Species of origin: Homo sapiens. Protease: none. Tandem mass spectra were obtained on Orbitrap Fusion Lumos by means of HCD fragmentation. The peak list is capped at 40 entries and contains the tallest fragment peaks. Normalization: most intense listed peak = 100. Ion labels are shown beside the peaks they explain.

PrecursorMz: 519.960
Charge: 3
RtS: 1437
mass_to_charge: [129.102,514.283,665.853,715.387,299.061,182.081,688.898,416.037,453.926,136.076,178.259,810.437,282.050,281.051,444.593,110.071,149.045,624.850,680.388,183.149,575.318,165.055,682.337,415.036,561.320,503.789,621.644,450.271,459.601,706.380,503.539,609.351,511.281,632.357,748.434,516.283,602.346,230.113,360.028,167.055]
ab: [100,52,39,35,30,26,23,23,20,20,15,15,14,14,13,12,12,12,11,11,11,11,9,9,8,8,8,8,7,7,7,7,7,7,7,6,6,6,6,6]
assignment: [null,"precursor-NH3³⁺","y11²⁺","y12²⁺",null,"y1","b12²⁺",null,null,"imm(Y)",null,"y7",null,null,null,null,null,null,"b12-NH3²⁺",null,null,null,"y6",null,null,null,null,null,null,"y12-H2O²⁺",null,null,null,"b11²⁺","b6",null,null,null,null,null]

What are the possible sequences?
KVTQYKKGKDSLY (prob. 99%)

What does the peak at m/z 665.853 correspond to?
That's y11²⁺ at m/z 665.853, in other words the last 11 residues (TQYKKGKDSLY), charge 2+.